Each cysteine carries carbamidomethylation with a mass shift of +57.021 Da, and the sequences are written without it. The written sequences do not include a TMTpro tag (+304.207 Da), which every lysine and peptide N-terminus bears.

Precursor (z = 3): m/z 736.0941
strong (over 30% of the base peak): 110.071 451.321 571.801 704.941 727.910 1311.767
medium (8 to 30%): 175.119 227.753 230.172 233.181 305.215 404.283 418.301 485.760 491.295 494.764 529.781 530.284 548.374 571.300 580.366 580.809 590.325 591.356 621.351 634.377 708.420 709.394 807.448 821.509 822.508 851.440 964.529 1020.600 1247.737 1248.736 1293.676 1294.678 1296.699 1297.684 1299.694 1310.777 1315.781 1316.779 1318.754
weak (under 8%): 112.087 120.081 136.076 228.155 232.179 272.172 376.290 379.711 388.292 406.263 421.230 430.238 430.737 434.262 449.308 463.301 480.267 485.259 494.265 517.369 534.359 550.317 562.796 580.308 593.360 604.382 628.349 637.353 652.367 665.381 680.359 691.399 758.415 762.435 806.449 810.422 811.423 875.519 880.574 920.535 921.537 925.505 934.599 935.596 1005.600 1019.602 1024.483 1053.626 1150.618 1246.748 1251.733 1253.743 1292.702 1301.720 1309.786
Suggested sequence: SSAAHTQATLLLQEK
Estimated probability: 99%
Mods: only the fixed ones
Formula: C84[13C]14H166N22[15N]4O30
Error: -0.4 ppm
Explained intensity: 23%
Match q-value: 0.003
Protein match: Hyaluronan mediated motility receptor (HMMR, O75330)
Protein's organism: Homo sapiens
Neutral mass: 2205.260 Da
Stretches of unproven order: S1-A3
Peak annotations: 451.321 is y1 | 110.071 is immonium H | 305.215 is tag ion | 571.300 is b9-H2O 2+ | 621.351 is b4 | 708.420 is y3 | 580.366 is y2 | 529.781 is b8 2+ | 821.509 is y4 | 430.737 is b6 2+ M+1 | 691.399 is y3-NH3 | 379.711 is b5 2+ | 593.360 is a4 | 430.238 is b6 2+ | 758.415 is b5 | 494.265 is b7 2+ | 550.317 is b3 | 935.596 is y5 M+1 | 934.599 is y5 | 580.308 is b9 2+ | 485.259 is b7-H2O 2+ | 421.230 is b6-H2O 2+

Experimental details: The material is from Homo sapiens. Sample conditions: material: cells. Cleavage enzyme: trypsin. Fragmentation mode: HCD.